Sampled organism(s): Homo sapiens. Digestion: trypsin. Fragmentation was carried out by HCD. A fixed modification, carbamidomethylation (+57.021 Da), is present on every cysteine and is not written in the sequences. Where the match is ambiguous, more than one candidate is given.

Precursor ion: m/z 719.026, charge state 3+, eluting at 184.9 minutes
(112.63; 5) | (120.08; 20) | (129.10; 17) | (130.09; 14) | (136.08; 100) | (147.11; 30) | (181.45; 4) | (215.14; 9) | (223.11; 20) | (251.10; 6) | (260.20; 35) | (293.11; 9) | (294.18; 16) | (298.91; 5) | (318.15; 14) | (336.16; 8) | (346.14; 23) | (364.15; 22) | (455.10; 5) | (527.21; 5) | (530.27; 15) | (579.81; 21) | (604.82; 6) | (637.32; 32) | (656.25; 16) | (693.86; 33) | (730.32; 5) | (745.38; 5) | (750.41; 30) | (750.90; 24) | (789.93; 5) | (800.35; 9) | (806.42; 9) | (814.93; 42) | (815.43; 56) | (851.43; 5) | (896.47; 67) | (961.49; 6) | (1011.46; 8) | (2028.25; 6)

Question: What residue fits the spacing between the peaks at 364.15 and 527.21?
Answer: For a gap of 163.06, the match is tyrosine (Y), with residue mass 163.06.

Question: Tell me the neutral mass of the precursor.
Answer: 2154.056 Da, calculated as (m/z − 1.00728) × 3.

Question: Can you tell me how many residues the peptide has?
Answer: A total of 19 residues.

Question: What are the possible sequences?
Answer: (ac)-ASYYEILDVPRSASADDIK, probability 99%

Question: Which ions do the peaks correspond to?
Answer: y1-H2O (129.10); y1-NH3 (130.09); imm. Y (136.08); y1 (147.11); SY-CO internal (223.11); SY internal (251.10); y2 (260.20); YE internal (293.11); a3 (336.16); b3-H2O (346.14); b3 (364.15); b4 (527.21); y10++ (530.27); y11++ (579.81); y12++ (637.32); b5 (656.25); y13++ (693.86); b13-H2O++ (745.38); y14++ (750.41); y15-NH3++ (806.42); y15++ (814.93); y15++ 13C (815.43); y16++ (896.47)

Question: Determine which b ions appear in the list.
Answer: b3, b4 and b5.

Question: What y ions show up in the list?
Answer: y1, y2, y10, y11, y12, y13, y14, y15 and y16.